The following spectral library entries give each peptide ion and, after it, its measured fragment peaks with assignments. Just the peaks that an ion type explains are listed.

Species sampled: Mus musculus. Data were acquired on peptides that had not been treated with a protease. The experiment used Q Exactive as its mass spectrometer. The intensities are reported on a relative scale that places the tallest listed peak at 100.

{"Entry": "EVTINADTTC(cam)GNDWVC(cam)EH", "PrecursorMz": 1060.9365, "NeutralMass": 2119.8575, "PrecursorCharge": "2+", "peakList": [[110.07,17,"imm H"],[156.08,56,"y1"],[186.09,15,"int(NA)"],[187.14,34,"int(TI-CO)"],[201.12,33,"a2"],[211.11,21,"b2-H2O"],[215.14,21,"int(TI)"],[228.13,11,"int(IN)"],[229.12,31,"b2"],[267.11,9,"y2-H2O"],[285.12,9,"y2"],[312.15,100,"b3-H2O"],[329.18,20,"int(TIN)"],[330.16,57,"b3"],[400.22,6,"int(TINA)"],[402.16,6,"int(NADT)"],[414.20,8,"int(INAD)"],[415.25,9,"a4"],[425.24,35,"b4-H2O"],[427.14,7,"y3-H2O"],[443.25,7,"b4"],[445.15,95,"y3"],[540.27,11,"b5-NH3"],[544.22,41,"y4"],[610.32,28,"b6-H2O"],[628.33,10,"b6"],[730.29,45,"y5"],[845.32,20,"y6"],[959.36,13,"y7"],[1016.38,48,"y8"],[1159.38,8,"y9-NH3"],[1176.41,38,"y9"],[1277.46,36,"y10"],[1378.51,39,"y11"],[1493.53,42,"y12"],[1564.57,26,"y13"],[1660.58,5,"y14-H2O"],[1678.62,53,"y14"]]}
Probability: 0.99

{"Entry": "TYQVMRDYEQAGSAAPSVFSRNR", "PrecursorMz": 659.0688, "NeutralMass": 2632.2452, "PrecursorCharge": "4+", "peakList": [[102.05,4,"imm E"],[120.08,4,"imm F"],[129.07,2,"int(AG)"],[136.07,14,"imm Y"],[175.12,3,"y1"],[198.09,3,"int(AGS-H2O)"],[216.10,2,"int(AGS)"],[237.12,46,"a2"],[265.12,9,"b2"],[292.13,2,"int(YQ)"],[393.17,5,"b3"],[662.34,2,"y5-NH3"],[790.38,4,"y21+++"],[870.43,2,"y16++"],[894.41,2,"b7"],[945.49,13,"y8-NH3"],[962.51,19,"y8"],[1033.56,8,"y9"],[1057.47,2,"b8"],[1104.59,11,"y10"],[1186.51,8,"b9"],[1191.62,14,"y11"],[1230.62,4,"y12-H2O"],[1248.64,62,"y12"],[1301.67,3,"y13-H2O"],[1319.67,40,"y13"],[1429.72,6,"y14-H2O"],[1430.71,8,"y14-NH3"],[1447.73,19,"y14"],[1576.78,4,"y15"],[1854.87,4,"y17"],[2010.96,7,"y18"],[2123.99,7,"y19-H2O"],[2142.01,32,"y19"],[2223.05,11,"y20-H2O"],[2241.07,55,"y20"],[2351.11,40,"y21-H2O"],[2369.13,100,"y21"],[2532.19,4,"y22"]]}
Probability: 0.99

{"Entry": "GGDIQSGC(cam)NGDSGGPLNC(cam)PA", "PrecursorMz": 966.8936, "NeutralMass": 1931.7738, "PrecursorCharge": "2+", "peakList": [[101.07,3,"imm Q"],[115.05,2,"b2"],[133.04,6,"imm C(cam)"],[155.08,2,"int(GP)"],[187.11,100,"y2"],[202.08,5,"a3"],[230.08,11,"b3"],[242.15,3,"int(IQ)"],[258.09,3,"int(C(cam)P)"],[275.08,13,"int(C(cam)N)"],[315.17,15,"a4"],[325.19,5,"int(PLN)"],[329.13,9,"y3-H2O"],[343.16,10,"b4"],[347.14,35,"y3"],[443.22,2,"a5"],[453.21,3,"b5-H2O"],[454.19,3,"b5-NH3"],[461.18,3,"y4"],[471.22,5,"b5"],[485.22,3,"int(PLNC(cam))"],[540.24,2,"b6-H2O"],[558.25,3,"b6"],[654.29,3,"y6-NH3"],[671.32,8,"y6"],[728.34,3,"y7"]]}
Probability: 0.99